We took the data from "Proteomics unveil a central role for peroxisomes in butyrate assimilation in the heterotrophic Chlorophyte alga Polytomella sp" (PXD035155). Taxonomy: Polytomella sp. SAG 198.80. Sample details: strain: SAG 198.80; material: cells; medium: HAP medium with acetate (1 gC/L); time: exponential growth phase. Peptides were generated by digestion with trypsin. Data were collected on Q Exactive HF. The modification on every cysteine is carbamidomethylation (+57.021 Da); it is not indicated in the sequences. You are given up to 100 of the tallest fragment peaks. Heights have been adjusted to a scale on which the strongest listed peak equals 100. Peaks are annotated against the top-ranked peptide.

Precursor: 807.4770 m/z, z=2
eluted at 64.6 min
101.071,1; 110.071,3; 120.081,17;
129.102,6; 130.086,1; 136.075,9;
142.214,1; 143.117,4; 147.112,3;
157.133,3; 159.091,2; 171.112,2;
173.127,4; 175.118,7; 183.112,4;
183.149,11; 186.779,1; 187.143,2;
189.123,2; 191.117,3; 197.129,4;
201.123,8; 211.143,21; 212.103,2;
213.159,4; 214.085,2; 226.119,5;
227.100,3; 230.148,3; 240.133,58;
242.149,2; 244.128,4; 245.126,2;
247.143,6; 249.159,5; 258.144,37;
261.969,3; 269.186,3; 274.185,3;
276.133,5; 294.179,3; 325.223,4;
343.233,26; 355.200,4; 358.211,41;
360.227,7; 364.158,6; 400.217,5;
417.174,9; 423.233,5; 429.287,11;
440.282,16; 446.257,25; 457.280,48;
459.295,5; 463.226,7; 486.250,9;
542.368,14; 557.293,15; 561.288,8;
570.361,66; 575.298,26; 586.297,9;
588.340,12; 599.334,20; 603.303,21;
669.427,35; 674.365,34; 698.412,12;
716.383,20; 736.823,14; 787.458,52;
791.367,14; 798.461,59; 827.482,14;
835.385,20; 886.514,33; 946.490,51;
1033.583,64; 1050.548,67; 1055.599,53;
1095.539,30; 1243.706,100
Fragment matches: y2 (189.123); y4 (446.257); y5 (575.298); y6 (674.365); y7 (787.458); y8 (886.514); y9 (1033.583); y11 (1243.706); b2 (201.123); b3 (258.144); b8 (827.482); y2-H2O (171.112); y5-H2O (557.293); y13-H2O++ (698.412); b2-H2O (183.112); b3-H2O (240.133); a2 (173.127); a3 (230.148); p-H2O++ (798.461); int LP-CO (183.149); int LP (211.143); int VL (213.159); int FV (247.143); int PLF (358.211); int LFV (360.227); int PLFV (457.280); int FVLV (459.295); int VEKE (486.250); int PLFVL (570.361); int PLFVLV (669.427); imm(F) (120.081)
Plausible peptides:
1) LSGLPLFVLVEKEGL	very high
PTMs: none
Chemical formula: C77H128N16O21
Precursor mass error: -2.8 ppm
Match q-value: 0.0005
Observed mass: 1612.939 Da